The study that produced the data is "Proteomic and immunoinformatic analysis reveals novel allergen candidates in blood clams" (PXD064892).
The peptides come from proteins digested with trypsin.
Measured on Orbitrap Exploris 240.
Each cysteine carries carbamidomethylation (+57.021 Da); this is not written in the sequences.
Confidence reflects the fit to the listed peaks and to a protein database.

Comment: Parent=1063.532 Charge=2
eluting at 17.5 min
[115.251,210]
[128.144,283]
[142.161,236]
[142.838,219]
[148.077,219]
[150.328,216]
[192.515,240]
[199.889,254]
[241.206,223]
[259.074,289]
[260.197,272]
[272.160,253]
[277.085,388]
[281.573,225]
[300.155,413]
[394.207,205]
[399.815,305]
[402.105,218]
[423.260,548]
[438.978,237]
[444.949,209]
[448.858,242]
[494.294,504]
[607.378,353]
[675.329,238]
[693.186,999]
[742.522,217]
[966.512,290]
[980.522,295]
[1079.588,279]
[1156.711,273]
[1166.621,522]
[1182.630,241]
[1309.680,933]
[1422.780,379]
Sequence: TDLEMQIESLTEELAYLK 90%
Theoretical neutral mass: 2125.0501 Da
Measured neutral mass: 2125.049 Da
Order taken from the database: T1-E8, T11-E13, L17-K18
Peak identities:
423.260 y3+
1166.621 y10+
494.294 y4+
607.378 y5+
966.512 y8+
1079.588 y9+
260.197 y2+